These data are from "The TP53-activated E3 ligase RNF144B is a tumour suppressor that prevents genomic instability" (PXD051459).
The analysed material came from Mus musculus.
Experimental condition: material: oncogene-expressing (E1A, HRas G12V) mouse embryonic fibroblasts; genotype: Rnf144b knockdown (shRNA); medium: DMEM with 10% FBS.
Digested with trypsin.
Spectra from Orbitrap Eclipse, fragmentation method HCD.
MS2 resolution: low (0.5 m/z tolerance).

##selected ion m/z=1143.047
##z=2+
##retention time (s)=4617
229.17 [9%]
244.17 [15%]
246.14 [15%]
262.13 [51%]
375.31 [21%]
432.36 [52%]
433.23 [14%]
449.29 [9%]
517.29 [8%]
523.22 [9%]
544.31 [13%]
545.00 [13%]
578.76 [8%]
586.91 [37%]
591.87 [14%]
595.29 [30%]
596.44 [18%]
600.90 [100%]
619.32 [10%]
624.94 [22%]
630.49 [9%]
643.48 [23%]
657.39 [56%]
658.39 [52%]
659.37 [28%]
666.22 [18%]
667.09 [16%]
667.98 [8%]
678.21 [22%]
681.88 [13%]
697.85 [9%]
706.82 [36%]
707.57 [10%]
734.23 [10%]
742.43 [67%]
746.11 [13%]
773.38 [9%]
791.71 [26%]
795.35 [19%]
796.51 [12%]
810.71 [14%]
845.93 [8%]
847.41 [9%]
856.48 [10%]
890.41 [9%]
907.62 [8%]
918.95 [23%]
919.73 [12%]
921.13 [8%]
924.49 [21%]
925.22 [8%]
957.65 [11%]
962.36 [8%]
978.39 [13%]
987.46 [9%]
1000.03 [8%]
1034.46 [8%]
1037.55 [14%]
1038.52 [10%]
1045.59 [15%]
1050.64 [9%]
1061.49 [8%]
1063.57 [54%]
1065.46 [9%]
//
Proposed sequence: RSGSGVNPYC[Carbamidomethyl]GLIEEAYGLDK
Match confidence: firm
Modified residues: carbamidomethylation on C10
Chemical formula: C98H153N27O34S
Calculated monoisotopic mass: 2284.0794 Da
Intensity explained: 25%
Cleavages seen: 10 of 20
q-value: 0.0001
Measured neutral mass: 2284.079 Da
Peak assignments: 432.36 (y4), 262.13 (y2), 595.29 (y5), 375.31 (y3), 924.49 (y8), 795.35 (y7), 244.17 (b2), 1037.55 (y9), 433.23 (y4 13C), 544.31 (b6), 796.51 (y7 13C), 1038.52 (y9 13C), 890.41 (a9), 1061.49 (b10-NH3), 921.13 (y16++), 907.62 (y8-NH3), 845.93 (b16++)